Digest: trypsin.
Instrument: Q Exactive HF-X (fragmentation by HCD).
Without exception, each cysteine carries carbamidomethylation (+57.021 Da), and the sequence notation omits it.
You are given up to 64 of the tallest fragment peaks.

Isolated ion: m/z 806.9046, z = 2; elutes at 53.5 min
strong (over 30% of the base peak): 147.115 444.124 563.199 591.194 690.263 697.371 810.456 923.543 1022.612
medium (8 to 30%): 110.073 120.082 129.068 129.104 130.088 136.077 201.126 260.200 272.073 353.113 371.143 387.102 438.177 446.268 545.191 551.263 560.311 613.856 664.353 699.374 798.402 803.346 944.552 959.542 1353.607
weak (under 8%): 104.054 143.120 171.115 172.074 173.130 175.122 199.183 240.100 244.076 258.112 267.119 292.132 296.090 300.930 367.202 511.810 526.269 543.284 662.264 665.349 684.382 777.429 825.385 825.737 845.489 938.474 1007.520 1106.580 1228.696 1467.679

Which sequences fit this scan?
(-17.03)-QCDGFVLLHNGEIK
Match confidence: 99%

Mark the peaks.
147.115 -> y_1 +K; 260.200 -> y_2 +I; 446.268 -> y_4 +GE; 560.311 -> y_5 +N; 697.371 -> y_6 +H; 810.456 -> y_7 +L; 923.543 -> y_8 +L; 1022.612 -> y_9 +V; 511.810 -> y_9 2+; 613.856 -> y_11 2+ +GF; 272.073 -> b_2 +(-17.03)-QC; 387.102 -> b_3 +D; 444.124 -> b_4 +G; 591.194 -> b_5 +F; 690.263 -> b_6 +V; 803.346 -> b_7 +L; 1353.607 -> b_12; 129.104 -> y_1-H2O; 130.088 -> y_1-NH3; 543.284 -> y_5-NH3; 244.076 -> a_2; 563.199 -> a_5; 662.264 -> a_6; 172.074 -> int. NG; 438.177 -> int. HNGE; 110.073 -> Imm-H; 120.082 -> Imm-F

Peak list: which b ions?
b2, b3, b4, b5, b6, b7 and b12.